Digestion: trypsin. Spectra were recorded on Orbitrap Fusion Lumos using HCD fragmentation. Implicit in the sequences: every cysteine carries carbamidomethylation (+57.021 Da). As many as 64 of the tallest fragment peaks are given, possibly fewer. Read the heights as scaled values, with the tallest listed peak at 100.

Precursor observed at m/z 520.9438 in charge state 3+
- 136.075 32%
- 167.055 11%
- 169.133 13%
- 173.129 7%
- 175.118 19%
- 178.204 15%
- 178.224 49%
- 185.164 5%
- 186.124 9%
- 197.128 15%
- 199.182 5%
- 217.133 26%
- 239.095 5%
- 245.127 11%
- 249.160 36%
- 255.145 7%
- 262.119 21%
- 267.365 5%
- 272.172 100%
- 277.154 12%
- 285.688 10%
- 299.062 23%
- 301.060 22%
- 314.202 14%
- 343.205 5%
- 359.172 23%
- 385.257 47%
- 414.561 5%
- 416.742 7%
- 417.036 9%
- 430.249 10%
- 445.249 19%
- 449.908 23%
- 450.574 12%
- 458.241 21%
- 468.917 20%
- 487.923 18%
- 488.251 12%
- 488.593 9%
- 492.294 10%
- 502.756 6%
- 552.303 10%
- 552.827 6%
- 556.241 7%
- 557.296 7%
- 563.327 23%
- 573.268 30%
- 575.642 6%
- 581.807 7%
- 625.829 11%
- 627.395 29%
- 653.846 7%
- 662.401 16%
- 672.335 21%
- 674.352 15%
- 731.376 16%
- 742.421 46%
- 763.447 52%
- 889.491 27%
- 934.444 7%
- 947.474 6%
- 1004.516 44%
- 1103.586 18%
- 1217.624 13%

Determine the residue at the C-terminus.
Arginine, written R.

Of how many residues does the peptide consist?
Number of residues: 12.

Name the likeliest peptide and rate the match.
VPFNVDFDK[GG]LPR, confident

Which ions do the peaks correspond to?
169.133 (a2) | 175.118 (y1) | 197.128 (b2) | 217.133 (int PF-CO) | 245.127 (int PF) | 255.145 (y2-NH3) | 262.119 (int FN) | 272.172 (y2) | 314.202 (y4++) | 359.172 (int PFN) | 385.257 (y3) | 430.249 (a4) | 445.249 (y6++) | 458.241 (b4) | 487.923 (y11+++) | 573.268 (int PFNVD) | 627.395 (y4) | 672.335 (b6) | 731.376 (y11++) | 742.421 (y5) | 889.491 (y6) | 1004.516 (y7) | 1103.586 (y8) | 1217.624 (y9)
Probably mixed in: YLTVAAVFR/2 at m/z 520.30, with 277.154 (b2) | 492.294 (y4) | 563.327 (y5) | 662.401 (y6) | 763.447 (y7)